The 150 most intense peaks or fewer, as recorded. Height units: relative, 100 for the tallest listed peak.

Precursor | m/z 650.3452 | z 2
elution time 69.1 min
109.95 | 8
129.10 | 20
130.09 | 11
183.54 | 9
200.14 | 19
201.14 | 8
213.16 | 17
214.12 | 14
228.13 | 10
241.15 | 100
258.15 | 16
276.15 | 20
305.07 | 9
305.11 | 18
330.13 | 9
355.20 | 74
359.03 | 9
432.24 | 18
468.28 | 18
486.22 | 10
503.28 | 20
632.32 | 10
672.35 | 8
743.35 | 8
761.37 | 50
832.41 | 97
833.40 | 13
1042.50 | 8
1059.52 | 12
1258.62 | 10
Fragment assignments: 276.15 y2 +EK; 432.24 y4 +GV; 503.28 y5 +A; 632.32 y6 +E; 761.37 y7 +E; 832.41 y8 +A; 1059.52 y10 +NL; 241.15 b2 +(fo)-LV; 355.20 b3 +N; 468.28 b4 +L; 129.10 y1-H2O; 130.09 y1-NH3; 258.15 y2-H2O; 743.35 y7-H2O; 1042.50 y10-NH3; 213.16 a2; 200.14 int NL-CO; 214.12 int VN; 228.13 int NL
Putative IDs: {"(fo)-LVNLAEEAGVEK": "strong, 90%"}
Error: +3.1 ppm | Share of listed intensity explained: 83% | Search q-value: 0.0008 | Source protein: Glucose-6-phosphate isomerase (SMACR_00816, A0A8S9A3C7) | Protein positions: 77-88 | Organism: Sordaria macrospora

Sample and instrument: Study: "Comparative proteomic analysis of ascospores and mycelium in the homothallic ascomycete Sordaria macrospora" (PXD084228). Species of origin: Sordaria macrospora. Sample details: genotype: wild type; medium: SWG medium. Cleaved with trypsin. Acquisition details: instrument Q Exactive HF, fragmentation HCD.